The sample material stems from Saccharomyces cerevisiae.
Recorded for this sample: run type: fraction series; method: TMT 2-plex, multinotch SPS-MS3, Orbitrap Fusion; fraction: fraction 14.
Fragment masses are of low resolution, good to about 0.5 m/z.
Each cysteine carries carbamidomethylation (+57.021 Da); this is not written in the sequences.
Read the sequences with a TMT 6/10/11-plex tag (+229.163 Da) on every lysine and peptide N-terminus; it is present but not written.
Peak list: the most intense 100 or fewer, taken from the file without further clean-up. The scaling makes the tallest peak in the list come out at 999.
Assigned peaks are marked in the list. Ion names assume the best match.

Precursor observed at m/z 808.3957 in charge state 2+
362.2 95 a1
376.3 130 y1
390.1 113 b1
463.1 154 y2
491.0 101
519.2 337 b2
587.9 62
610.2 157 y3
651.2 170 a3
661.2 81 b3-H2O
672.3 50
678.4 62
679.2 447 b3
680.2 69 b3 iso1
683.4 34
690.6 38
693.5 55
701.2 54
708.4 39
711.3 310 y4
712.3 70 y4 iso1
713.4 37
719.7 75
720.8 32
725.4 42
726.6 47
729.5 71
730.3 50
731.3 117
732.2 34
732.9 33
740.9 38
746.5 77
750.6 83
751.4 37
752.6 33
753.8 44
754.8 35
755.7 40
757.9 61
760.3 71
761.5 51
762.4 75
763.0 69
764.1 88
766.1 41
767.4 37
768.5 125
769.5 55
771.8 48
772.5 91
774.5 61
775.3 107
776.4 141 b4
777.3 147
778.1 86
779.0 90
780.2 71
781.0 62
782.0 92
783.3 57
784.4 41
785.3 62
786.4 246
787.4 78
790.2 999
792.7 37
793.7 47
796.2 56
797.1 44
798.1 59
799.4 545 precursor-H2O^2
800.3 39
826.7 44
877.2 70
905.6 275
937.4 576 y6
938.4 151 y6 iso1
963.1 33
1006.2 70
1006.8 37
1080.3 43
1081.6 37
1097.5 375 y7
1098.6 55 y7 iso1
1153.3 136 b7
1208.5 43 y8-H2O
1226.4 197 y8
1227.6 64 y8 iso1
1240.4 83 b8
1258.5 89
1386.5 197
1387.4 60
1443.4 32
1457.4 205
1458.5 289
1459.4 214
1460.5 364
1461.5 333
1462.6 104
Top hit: CECPETFSK (0.99)
PTMs: only the fixed ones
Monoisotopic mass: 1614.7788 Da
Error: -1.2 ppm
Source protein: 2-dehydropantoate 2-reductase (PAN5, P38787)
Residues: 74-82
Neutral mass: 1614.777 Da